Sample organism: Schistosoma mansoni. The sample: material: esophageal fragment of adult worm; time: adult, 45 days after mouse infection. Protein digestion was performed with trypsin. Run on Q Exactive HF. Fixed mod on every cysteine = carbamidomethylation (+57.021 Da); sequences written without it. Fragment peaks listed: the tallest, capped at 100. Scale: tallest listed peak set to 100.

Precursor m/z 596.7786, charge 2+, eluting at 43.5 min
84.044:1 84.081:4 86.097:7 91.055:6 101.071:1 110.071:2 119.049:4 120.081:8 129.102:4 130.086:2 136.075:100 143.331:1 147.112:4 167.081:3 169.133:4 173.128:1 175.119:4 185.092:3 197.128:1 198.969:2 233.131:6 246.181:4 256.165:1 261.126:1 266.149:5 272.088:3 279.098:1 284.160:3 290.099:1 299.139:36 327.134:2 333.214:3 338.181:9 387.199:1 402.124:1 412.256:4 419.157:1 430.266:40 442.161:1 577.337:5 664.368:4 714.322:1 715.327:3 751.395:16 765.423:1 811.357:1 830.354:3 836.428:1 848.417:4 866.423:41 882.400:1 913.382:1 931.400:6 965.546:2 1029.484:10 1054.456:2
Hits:
1. YYDSSFPSVK (99%)
Modifications: none | Chemical formula: C56H77N11O18 | Calculated mass: 1191.5448 Da | Mass error: -1.8 ppm | Matched intensity: 80% | Cleavages seen: 9 of 9 | Protein's organism: Schistosoma mansoni | Residues the ladder does not order: none
Ion assignments: 84.081 = K-NH3 immonium; 120.081 = F immonium; 129.102 = y1-H2O; 130.086 = y1-NH3; 136.075 = Y immonium; 147.112 = y1; 167.081 = internal-PS-H2O; 185.092 = internal-PS; 246.181 = y2; 266.149 = internal-PSV-H2O; 272.088 = internal-DSS-H2O; 279.098 = internal-YD; 284.160 = internal-PSV; 290.099 = internal-DSS; 299.139 = a2; 327.134 = b2; 333.214 = y3; 412.256 = y4-H2O; 430.266 = y4; 442.161 = b3; 577.337 = y5; 664.368 = y6; 751.395 = y7; 848.417 = y8-H2O; 866.423 = y8; 1029.484 = y9